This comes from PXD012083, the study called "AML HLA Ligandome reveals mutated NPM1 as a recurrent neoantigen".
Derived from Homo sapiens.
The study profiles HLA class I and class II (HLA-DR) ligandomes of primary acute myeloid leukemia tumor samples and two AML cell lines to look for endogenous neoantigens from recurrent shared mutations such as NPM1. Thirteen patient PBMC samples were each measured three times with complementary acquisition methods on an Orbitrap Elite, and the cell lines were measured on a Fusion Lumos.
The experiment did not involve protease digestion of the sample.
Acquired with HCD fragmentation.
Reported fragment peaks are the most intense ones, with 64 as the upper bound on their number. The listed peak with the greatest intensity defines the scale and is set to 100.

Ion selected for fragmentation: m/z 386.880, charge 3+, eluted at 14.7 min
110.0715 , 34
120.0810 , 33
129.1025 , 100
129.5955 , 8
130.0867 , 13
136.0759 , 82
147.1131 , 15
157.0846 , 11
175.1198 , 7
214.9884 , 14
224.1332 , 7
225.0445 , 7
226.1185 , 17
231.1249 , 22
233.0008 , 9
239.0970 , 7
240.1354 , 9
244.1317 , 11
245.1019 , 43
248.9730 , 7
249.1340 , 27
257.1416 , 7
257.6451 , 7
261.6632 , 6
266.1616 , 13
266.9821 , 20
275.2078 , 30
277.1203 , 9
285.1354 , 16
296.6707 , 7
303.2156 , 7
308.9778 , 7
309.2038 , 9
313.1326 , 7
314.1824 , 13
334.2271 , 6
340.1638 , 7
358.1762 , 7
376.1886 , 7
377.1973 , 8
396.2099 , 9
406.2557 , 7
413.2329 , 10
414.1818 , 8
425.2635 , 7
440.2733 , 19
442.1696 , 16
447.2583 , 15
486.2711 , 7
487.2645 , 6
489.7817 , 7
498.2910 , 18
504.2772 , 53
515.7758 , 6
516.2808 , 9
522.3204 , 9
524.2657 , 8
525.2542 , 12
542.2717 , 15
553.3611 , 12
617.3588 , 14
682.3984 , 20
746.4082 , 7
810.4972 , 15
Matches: {"KHFELGGDKK": "very high, 99%"}
Molecular formula: C52H83N15O15 | Calculated mass: 1157.6193 Da | Share of listed intensity explained: 45% | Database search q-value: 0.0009 | Observed mass: 1157.618 Da | Residues whose order the peaks leave open: G7-D8
Peak identities: {"147.1131": "y1 +K", "275.2078": "y2 +K", "447.2583": "y4 +GD", "224.1332": "y4++", "504.2772": "y5 +G", "617.3588": "y6 +L", "746.4082": "y7 +E", "515.7758": "y9++ +HF", "266.1616": "b2 +KH", "413.2329": "b3 +F", "542.2717": "b4 +E", "129.1025": "y1-H2O", "130.0867": "y1-NH3", "129.5955": "y2-NH3++", "486.2711": "y5-H2O", "244.1317": "y5-NH3++", "249.1340": "b2-NH3", "396.2099": "b3-NH3", "524.2657": "b4-H2O", "525.2542": "b4-NH3", "110.0715": "Imm-H", "120.0810": "Imm-F"}